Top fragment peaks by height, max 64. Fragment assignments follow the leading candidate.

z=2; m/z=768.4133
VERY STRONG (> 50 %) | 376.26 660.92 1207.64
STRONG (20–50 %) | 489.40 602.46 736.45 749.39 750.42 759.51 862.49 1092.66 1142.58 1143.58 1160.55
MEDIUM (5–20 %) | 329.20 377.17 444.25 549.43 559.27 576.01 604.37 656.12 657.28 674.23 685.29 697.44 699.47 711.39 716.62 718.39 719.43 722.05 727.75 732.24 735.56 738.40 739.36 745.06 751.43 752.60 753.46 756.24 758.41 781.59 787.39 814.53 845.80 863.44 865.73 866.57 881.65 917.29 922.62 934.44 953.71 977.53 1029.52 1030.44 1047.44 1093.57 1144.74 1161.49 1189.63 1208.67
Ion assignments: 376.26 = y1, 377.17 = y1 iso1, 489.40 = y2 or y6++, 559.27 = b5, 602.46 = y3, 656.12 = b6-H2O, 674.23 = b6, 749.39 = y4, 759.51 = prec-H2O++, 787.39 = b7, 862.49 = y5, 863.44 = y5 iso1, 917.29 = b8-NH3, 934.44 = b8, 977.53 = y6, 1029.52 = b9-H2O, 1047.44 = b9, 1142.58 = b10-H2O, 1160.55 = b10, 1161.49 = b10 iso1, 1189.63 = y8-NH3
Rank 1: DTLDNDIM[+15.9949]LIK[+229.1629]
Estimated probability: 99%
Mods: oxidation on M8 and a TMT 6/10/11-plex tag on K11; Elemental formula: C63[13C]4H115N14[15N]O23S; Calculated monoisotopic mass: 1534.8116 Da; Backbone bonds with an ion: 6 of 10; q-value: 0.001; From protein: Trypsin-3 (PRSS3, P35030); Position in protein: 159-169; Neutral mass: 1534.812 Da; Residues whose order the peaks leave open: D1-N5

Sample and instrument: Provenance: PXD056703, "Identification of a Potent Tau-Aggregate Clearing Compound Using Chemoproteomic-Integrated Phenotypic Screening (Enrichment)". The biological material was derived from Homo sapiens. The digest was prepared with trypsin. Fragment spectra were generated by CID and measured on Orbitrap Fusion Lumos. Fragment m/z values are accurate only to about 0.5.